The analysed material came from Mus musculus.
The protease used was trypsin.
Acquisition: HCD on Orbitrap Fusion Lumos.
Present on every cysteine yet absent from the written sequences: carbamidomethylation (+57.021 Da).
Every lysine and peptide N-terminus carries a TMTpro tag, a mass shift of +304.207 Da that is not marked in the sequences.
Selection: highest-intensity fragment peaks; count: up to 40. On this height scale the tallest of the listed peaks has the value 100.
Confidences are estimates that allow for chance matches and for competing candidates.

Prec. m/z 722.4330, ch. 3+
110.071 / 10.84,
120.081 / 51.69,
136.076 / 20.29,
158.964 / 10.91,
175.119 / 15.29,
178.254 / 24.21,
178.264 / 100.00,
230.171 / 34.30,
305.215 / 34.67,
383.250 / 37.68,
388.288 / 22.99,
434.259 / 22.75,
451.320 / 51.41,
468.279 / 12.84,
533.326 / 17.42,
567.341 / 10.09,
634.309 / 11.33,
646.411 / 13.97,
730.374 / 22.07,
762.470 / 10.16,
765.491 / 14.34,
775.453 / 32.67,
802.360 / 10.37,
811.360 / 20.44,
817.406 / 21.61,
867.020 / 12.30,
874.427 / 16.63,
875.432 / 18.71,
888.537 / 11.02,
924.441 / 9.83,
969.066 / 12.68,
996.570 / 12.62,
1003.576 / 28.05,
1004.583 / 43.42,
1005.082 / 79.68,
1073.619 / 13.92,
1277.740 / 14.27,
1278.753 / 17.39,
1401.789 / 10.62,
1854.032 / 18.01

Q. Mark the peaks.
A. 175.12 -> y1 +R, 765.49 -> y4 +TGK, 383.25 -> y4++, 1277.74 -> y9, 434.26 -> b1 +E, 533.33 -> b2 +V, 646.41 -> b3 +L, 775.45 -> b4 +E, 888.54 -> b5 +L, 1073.62 -> b7 +GQ, 305.22 -> intact tag, 1278.75 -> y9 isotope

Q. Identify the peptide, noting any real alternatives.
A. EVLELGQVLDTGKR (very strong, 99%)

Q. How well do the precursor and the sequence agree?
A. The m/z should be 722.4310 in theory, so the error is +2.7 ppm.